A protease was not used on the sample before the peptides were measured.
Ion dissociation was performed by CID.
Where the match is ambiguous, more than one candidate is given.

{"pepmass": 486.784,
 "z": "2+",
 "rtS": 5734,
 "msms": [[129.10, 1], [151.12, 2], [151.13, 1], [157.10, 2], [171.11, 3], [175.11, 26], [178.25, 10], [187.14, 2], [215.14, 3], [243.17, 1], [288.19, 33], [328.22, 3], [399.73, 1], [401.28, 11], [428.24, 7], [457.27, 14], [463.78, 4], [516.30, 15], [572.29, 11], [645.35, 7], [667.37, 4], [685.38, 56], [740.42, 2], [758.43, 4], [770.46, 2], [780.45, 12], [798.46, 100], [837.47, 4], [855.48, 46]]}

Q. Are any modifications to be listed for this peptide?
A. No, there is none to report.

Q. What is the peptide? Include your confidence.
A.
1) TLIEDILGV (very strong)

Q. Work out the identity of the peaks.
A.
y2-H2O	157.10
int(LG)	171.11
y2	175.11
a2	187.14
b2	215.14
y3	288.19
b3	328.22
y4	401.28
b4	457.27
y5	516.30
b5	572.29
y6	645.35
b6-H2O	667.37
b6	685.38
y7-H2O	740.42
y7	758.43
a7	770.46
b7-H2O	780.45
b7	798.46
b8-H2O	837.47
b8	855.48

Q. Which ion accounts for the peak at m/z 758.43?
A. At m/z 758.43: y7, corresponding to the last 7 residues (IEDILGV), charge 1+.